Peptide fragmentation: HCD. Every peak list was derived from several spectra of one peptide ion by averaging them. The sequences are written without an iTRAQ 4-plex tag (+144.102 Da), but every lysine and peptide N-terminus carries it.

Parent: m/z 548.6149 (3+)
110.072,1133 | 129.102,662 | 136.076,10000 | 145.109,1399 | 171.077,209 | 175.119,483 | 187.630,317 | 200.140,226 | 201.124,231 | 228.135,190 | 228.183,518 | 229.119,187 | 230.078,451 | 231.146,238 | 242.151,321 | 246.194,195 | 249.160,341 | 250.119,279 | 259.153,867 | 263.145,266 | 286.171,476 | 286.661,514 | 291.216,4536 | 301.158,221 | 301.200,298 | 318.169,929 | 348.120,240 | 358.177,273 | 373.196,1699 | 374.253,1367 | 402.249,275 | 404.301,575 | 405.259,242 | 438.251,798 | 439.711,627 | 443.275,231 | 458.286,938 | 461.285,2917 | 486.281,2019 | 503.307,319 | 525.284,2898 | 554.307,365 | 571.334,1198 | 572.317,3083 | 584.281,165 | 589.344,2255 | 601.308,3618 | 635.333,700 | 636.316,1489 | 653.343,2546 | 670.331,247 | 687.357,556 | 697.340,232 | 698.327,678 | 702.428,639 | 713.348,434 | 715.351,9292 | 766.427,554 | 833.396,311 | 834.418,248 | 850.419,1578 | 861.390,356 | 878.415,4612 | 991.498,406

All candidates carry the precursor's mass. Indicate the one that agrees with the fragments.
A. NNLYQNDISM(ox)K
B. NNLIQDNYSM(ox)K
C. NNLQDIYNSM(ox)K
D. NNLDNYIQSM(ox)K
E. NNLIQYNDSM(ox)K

Result: D, NNLDNYIQSM(ox)K. b and y ions that find a matching peak: 8 for A, 8 for B, 8 for C, 13 for D and 8 for E.

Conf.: 99%
Annotation:
- 136.08: Imm-Y
- 145.11: cleaved tag
- 200.14: int(NL-CO)
- 201.12: int(LD-CO)
- 228.14: int(NL)
- 229.12: int(LD)
- 230.08: int(DN)
- 231.15: y_3-CH4SO++
- 242.15: int(IQ)
- 259.15: b_1
- 263.15: y_3++
- 291.22: y_1
- 318.17: y_4-H2O++
- 373.20: b_2
- 374.25: y_2-CH4SO
- 438.25: y_2
- 458.29: a_3
- 461.29: y_3-CH4SO
- 486.28: b_3
- 525.28: y_3
- 584.28: b_4-NH3
- 589.34: y_4-CH4SO
- 601.31: b_4
- 635.33: y_4-H2O
- 653.34: y_4
- 687.36: a_5
- 697.34: b_5-H2O
- 698.33: b_5-NH3
- 702.43: y_5-CH4SO
- 715.35: b_5
- 766.43: y_5
- 850.42: a_6
- 861.39: b_6-NH3
- 878.42: b_6
- 991.50: b_7